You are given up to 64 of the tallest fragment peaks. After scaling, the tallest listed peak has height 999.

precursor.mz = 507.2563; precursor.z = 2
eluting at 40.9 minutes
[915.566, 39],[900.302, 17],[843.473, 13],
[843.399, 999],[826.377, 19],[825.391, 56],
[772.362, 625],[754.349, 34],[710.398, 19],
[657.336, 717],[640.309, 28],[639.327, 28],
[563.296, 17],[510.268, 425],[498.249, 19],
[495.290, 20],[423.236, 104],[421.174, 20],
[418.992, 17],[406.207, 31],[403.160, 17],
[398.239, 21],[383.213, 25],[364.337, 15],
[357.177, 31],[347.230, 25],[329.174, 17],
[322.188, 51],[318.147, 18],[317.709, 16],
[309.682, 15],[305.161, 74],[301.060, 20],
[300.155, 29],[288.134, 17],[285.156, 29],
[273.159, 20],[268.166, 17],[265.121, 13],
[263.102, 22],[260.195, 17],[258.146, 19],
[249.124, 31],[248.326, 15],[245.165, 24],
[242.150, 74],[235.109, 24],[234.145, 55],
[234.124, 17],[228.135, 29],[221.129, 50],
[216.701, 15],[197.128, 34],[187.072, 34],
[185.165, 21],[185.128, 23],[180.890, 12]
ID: GLADFSTFR
Probability: 99%
Mods: none
Formula: C46H68N12O14
Error: +0.2 ppm
Share of listed intensity explained: 84%
Taxon: Chlorobaculum tepidum
Observed mass: 1012.498 Da
Peaks accounted for:
LA internal 185.128
AD internal 187.072
TF-CO internal 221.129
FS internal 235.109
b3+ 242.150
TF internal 249.124
DF internal 263.102
LAD internal 300.155
y2-NH3+ 305.161
y2+ 322.188
y5++ 329.174
b4+ 357.177
y3-NH3+ 406.207
ADFS internal 421.174
y3+ 423.236
prec-H2O++ 498.249
y4+ 510.268
y5-H2O+ 639.327
y5-NH3+ 640.309
y5+ 657.336
y6-H2O+ 754.349
y6+ 772.362
y7-H2O+ 825.391
y7-NH3+ 826.377
y7+ 843.399

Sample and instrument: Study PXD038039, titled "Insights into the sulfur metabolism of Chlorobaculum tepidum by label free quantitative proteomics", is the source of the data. The sample under study is from Chlorobaculum tepidum TLS. The sample: material: extracellular sulfur globules; time: 20 hours post incubation. The peptides result from digestion with trypsin. Fragmentation was carried out by HCD.